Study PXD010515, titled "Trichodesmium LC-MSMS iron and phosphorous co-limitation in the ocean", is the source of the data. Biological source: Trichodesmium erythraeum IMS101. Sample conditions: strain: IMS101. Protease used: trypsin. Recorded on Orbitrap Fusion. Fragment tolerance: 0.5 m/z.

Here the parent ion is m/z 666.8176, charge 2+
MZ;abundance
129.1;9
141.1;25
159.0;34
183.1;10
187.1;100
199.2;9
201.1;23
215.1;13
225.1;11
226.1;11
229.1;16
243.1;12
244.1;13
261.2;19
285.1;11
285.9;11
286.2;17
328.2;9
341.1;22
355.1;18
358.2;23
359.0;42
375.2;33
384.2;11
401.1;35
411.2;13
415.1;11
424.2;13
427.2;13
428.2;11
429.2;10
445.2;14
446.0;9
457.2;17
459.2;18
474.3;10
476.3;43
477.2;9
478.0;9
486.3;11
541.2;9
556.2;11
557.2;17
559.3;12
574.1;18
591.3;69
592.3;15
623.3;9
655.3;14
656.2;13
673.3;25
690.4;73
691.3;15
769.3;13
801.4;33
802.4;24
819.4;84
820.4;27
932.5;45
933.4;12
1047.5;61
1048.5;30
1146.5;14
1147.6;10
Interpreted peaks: {"261.2": "y2", "375.2": "y3", "476.3": "y4", "591.3": "y5", "690.4": "y6", "819.4": "y7", "932.5": "y8", "1047.5": "y9", "1146.5": "y10", "187.1": "b2", "286.2": "b3", "401.1": "b4", "129.1": "y1-H2O", "243.1": "y2-H2O", "244.1": "y2-NH3", "358.2": "y3-NH3", "459.2": "y4-NH3", "673.3": "y6-NH3", "159.0": "a2", "486.3": "a5", "477.2": "y4 isotope", "592.3": "y5 isotope", "691.3": "y6 isotope", "820.4": "y7 isotope", "933.4": "y8 isotope", "1048.5": "y9 isotope", "1147.6": "y10 isotope"}
Ranked matches:
  GEVDIEVDTNNK | 0.99
Mods: none
Monoisotopic mass: 1331.6205 Da
Precursor mass error: +0.1 ppm
Share of listed intensity explained: 61%
Bonds covered: 9 of 11
From protein: Pirin-like (Tery_0103, Q11A70)
Organism: Trichodesmium erythraeum
Order not shown by the fragments: G1-E2, N11-K12